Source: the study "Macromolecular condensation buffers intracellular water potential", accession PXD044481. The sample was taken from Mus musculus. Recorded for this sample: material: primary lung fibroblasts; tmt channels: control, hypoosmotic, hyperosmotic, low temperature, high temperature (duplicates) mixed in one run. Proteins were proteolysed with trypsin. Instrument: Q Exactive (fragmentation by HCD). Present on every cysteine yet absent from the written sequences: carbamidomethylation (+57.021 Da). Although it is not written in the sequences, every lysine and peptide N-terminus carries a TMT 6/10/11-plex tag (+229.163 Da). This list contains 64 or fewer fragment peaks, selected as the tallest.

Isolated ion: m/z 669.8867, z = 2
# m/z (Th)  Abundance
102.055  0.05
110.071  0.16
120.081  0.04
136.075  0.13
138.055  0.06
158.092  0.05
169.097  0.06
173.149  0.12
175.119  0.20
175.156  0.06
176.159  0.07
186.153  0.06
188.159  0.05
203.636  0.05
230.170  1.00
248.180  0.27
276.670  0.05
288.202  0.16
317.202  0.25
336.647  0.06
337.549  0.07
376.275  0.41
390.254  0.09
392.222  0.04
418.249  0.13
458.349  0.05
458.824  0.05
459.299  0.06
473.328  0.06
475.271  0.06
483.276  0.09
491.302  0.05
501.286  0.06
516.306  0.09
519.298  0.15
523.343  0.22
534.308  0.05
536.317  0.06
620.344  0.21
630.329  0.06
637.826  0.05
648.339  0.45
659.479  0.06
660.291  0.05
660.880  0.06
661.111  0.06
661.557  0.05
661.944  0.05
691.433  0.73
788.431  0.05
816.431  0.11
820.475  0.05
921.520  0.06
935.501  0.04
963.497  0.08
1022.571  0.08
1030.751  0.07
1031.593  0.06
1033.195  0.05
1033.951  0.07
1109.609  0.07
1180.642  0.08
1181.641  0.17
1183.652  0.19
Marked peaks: 102.055: imm E | 120.081: imm F | 230.170: tag ion | 317.202: b1 | 376.275: y1 | 390.254: a2 | 418.249: b2 | 491.302: a3 | 501.286: b3-H2O | 519.298: b3 | 523.343: y2 | 620.344: a4 | 630.329: b4-H2O | 648.339: b4 | 660.880: parent-H2O++ | 691.433: y4 | 788.431: a6 | 816.431: b6 | 820.475: y5 | 921.520: y6 | 935.501: a7 | 963.497: b7 | 1022.571: y7
Leading candidate: STTEPAFK, probability 0.99
Mods: only the fixed ones
Calculated monoisotopic mass: 1337.7597 Da
Residues the ladder does not order: P5-A6